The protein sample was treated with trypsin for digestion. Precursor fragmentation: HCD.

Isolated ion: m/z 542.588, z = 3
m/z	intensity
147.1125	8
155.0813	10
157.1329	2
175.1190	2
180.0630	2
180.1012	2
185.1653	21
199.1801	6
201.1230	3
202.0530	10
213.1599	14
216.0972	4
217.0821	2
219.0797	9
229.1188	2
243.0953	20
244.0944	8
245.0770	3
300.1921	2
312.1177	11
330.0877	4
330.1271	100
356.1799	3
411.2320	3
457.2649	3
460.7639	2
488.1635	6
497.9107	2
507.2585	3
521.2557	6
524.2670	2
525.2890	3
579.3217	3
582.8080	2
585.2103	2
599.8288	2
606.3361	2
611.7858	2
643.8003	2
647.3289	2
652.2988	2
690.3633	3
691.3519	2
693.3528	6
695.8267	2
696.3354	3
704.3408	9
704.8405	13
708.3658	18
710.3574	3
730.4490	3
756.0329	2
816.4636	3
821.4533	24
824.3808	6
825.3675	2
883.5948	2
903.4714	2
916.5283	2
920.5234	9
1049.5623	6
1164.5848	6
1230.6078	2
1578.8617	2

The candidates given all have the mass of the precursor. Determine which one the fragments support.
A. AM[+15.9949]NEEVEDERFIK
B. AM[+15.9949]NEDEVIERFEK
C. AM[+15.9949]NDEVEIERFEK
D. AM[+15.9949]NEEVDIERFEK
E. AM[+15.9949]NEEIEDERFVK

B, namely AM[+15.9949]NEDEVIERFEK. b and y ions with a match: 6 for A, 14 for B, 10 for C, 10 for D and 6 for E.

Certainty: secure
Peak labels: 147.1125 is y(1); 155.0813 is b(2)-CH4SO; 219.0797 is b(2); 411.2320 is y(6)^2; 460.7639 is y(7)^2; 488.1635 is int. NEDE; 521.2557 is p-CH4SO^3; 525.2890 is y(8)^2; 579.3217 is y(4); 582.8080 is y(9)^2; 647.3289 is y(10)^2; 690.3633 is y(5)-H2O; 691.3519 is y(5)-NH3; 695.8267 is y(11)-NH3^2; 704.3408 is y(11)^2; 704.8405 is y(11)^2+i; 708.3658 is y(5); 821.4533 is y(6); 920.5234 is y(7); 1049.5623 is y(8); 1164.5848 is y(9)